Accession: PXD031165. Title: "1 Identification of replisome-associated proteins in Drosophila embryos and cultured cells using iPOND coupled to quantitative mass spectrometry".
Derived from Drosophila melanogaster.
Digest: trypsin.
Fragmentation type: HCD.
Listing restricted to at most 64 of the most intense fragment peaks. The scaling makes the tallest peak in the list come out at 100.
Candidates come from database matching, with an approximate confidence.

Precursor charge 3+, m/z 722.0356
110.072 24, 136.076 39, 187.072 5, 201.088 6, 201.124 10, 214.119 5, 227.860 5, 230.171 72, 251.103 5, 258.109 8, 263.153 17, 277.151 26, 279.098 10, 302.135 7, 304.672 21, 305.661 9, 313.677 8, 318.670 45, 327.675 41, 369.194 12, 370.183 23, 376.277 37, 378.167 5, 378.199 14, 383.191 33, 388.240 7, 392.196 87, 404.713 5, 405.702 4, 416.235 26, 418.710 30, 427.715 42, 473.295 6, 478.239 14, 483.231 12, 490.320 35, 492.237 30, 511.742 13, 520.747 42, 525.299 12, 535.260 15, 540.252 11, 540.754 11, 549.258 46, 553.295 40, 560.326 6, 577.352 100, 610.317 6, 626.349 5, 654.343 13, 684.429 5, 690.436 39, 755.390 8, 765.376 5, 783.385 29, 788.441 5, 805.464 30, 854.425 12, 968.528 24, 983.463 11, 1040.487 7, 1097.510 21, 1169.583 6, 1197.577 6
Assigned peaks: 376.277 y1 +K[TMT6plex], 490.320 y2 +N, 577.352 y3 +S, 690.436 y4 +I, 805.464 y5 +D, 968.528 y6 +Y, 416.235 b2 +[TMT6plex]-GE, 553.295 b3 +H, 277.151 b3++, 654.343 b4 +T, 327.675 b4++, 783.385 b5 +E, 392.196 b5++, 854.425 b6 +A, 427.715 b6++, 983.463 b7 +E, 492.237 b7++, 1040.487 b8 +G, 520.747 b8++, 1097.510 b9 +G, 549.258 b9++, 473.295 y2-NH3, 560.326 y3-NH3, 788.441 y5-NH3, 318.670 b4-H2O++, 765.376 b5-H2O, 383.191 b5-H2O++, 418.710 b6-H2O++, 483.231 b7-H2O++, 511.742 b8-H2O++, 540.252 b9-H2O++, 388.240 a2, 525.299 a3, 626.349 a4, 755.390 a5, 187.072 int(EG), 201.088 int(EA), 201.124 int(IS), 214.119 int(GGV), 251.103 int(YD-CO), 258.109 int(AEG), 279.098 int(YD), 302.135 int(TEA), 378.167 int(VYD), 110.072 imm H, 136.076 imm Y, 230.171 tag ion, 540.754 b9-H2O++ M+1
First choice: [TMT6plex]-GEHTEAEGGVYDISNK[TMT6plex]
How sure: 99%
Runners-up: nothing close
Matched intensity: 87% | Taxon: Drosophila melanogaster